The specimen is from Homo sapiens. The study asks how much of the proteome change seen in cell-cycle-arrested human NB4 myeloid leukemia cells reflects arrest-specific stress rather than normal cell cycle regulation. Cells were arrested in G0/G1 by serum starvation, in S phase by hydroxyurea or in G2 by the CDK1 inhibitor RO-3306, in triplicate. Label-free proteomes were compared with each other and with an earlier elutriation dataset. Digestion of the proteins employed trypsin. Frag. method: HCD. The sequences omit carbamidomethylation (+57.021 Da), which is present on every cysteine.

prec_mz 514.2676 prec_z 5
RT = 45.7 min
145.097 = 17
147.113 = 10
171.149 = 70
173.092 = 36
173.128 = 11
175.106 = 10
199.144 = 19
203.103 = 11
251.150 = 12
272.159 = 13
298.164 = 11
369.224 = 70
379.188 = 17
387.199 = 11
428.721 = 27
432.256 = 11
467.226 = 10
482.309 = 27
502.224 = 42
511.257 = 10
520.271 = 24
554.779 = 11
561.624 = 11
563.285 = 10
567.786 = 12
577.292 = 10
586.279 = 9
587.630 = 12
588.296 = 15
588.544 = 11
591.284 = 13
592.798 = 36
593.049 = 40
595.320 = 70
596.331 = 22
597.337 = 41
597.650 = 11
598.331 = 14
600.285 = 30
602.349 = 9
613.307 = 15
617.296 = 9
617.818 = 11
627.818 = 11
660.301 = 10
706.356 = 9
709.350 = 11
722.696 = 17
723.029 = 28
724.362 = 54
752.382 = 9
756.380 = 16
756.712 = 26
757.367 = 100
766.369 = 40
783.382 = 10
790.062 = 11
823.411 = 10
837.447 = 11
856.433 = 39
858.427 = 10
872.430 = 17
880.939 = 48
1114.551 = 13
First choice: VVTTNYKPVANHQYNIEYERK with an M+1 precursor (90%)
Modified residues: none
Molecular formula: C115H176N32O35
Explained intensity: 37%
Cleavages seen: 10 of 20
Protein: General transcription factor IIF subunit 2 (GTF2F2, P13984)
Residues: 148-168
Species: Homo sapiens
Order not fixed by the main ion series: N5-K7, P8-Q13, Y14-N15, E19-R20
Peaks accounted for: y1 at 147.113, a2 at 171.149, b2 at 199.144, y4(2+) at 298.164, y3 at 432.256, b15(3+) at 577.292, y14(3+) at 587.630, y4 at 595.320, y5-H2O at 706.356, y17(3+) at 722.696, y17(3+)+i at 723.029, y5 at 724.362, y18(3+) at 756.380, y18(3+)+i at 756.712, y19(3+) at 790.062, y13-H2O(2+) at 823.411, y6 at 837.447, b15-H2O(2+) at 856.433, y14-NH3(2+) at 872.430, y14(2+) at 880.939, y8 at 1114.551